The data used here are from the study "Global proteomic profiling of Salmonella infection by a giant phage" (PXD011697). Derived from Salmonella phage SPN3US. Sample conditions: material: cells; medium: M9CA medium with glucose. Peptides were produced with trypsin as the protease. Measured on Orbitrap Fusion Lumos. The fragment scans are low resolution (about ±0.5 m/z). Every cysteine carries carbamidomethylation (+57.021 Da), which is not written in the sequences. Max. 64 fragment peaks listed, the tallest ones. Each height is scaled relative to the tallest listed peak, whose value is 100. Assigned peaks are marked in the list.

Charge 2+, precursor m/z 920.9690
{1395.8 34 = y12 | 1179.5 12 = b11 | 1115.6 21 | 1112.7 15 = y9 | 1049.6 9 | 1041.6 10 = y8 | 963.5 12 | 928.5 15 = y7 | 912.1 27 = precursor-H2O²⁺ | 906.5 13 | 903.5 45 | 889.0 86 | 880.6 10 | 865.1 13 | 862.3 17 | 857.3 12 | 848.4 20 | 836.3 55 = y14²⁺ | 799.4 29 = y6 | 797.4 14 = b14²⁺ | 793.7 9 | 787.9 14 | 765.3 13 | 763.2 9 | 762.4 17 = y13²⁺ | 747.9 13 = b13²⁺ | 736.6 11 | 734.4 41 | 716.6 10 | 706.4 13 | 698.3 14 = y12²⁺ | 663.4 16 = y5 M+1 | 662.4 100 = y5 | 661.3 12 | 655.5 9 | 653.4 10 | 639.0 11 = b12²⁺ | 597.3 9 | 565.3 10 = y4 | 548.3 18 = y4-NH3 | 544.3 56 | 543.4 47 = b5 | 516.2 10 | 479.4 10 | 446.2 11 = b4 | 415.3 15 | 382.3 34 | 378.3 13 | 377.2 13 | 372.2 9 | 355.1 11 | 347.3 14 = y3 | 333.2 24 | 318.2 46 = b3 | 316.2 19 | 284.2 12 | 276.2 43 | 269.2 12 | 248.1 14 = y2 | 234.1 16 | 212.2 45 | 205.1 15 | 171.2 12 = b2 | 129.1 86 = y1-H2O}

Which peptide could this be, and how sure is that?
LGM[Oxidation]KPGEAIEHPW[Dioxidation]VTK (strong)